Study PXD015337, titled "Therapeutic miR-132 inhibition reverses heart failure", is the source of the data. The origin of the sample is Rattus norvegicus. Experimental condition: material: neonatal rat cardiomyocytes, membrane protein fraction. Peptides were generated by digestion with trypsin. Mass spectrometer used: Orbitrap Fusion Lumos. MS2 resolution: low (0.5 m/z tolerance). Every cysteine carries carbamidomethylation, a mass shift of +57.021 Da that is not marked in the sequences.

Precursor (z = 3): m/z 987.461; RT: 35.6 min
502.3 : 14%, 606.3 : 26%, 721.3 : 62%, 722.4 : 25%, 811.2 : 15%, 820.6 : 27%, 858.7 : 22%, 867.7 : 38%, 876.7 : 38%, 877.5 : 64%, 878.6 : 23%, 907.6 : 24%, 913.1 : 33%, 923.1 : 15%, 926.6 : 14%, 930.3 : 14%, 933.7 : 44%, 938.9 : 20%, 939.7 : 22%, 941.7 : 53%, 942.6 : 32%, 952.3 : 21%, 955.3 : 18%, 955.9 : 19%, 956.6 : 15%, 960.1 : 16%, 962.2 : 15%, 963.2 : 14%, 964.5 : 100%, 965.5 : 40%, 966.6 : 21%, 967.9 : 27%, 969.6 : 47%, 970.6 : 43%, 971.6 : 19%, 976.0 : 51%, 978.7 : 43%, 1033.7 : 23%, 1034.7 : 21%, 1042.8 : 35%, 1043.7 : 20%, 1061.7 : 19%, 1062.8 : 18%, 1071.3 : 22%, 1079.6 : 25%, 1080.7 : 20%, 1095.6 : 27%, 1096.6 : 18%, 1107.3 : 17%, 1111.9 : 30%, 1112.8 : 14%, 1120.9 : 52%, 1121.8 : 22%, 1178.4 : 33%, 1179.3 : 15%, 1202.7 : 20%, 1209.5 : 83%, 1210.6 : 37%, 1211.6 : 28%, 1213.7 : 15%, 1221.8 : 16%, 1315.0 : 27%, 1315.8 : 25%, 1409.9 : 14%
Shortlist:
1. LEQQLHSAATGPSSGSSINMSGVDSGEGTR (high, 99%)
Modified residues: none
Theoretical neutral mass: 2959.3578 Da
Backbone bonds with an ion: 14 of 29
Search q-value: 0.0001
Protein match: Golgin subfamily A member 5 (Golga5, Q3ZU82)
Residues: 619-648
Taxon: Rattus norvegicus
Ion assignments: 502.3 y5-NH3+ | 606.3 y6+ | 721.3 y7+ | 722.4 y7+ isotope | 867.7 b18-H2O++ | 876.7 b18++ | 877.5 y9+ | 878.6 y9+ isotope | 907.6 b8+ | 913.1 y19++ | 933.7 b19++ | 941.7 y20++ | 964.5 y10+ | 965.5 y10+ isotope | 978.7 b9+ | 1033.7 b21-H2O++ | 1042.8 b21++ | 1061.7 b10-H2O+ | 1071.3 b22++ | 1079.6 b10+ | 1080.7 b10+ isotope | 1095.6 y11+ | 1096.6 y11+ isotope | 1120.9 b23++ | 1178.4 b24++ | 1209.5 y12+ | 1210.6 y12+ isotope | 1221.8 b25++ | 1315.0 b27++ | 1409.9 y14+